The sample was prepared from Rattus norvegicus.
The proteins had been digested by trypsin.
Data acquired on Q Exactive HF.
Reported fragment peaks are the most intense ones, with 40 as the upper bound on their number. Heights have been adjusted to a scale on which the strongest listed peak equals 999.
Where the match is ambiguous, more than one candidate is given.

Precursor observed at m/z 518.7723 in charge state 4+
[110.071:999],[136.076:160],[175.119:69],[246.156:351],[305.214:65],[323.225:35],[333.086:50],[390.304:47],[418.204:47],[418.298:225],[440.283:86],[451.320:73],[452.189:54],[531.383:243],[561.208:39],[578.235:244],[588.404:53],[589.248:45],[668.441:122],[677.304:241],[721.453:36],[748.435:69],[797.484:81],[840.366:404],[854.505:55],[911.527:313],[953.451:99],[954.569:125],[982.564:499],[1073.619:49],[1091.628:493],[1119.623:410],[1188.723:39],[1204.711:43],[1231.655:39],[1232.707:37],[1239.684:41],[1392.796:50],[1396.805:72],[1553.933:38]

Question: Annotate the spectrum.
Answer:
ion	m/z
imm. H	110.071
imm. Y	136.076
y(1)	175.119
y(2)	246.156
whole tag	305.214
C(+57.02)GD internal	333.086
a(1)	390.304
y(4)	418.204
b(1)	418.298
b(2)	531.383
y(5)-NH3	561.208
y(5)	578.235
b(3)	668.441
y(6)	677.304
b(4)	797.484
y(7)	840.366
b(5)	854.505
b(6)	911.527
y(8)	953.451
a(7)	954.569
b(7)	982.564
a(8)	1091.628
b(8)	1119.623
a(9)	1204.711
b(9)	1232.707

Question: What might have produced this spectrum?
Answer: (+304.21)-LIHEGGAHIYVC(+57.02)GDAR
Conf.: near certain, 99%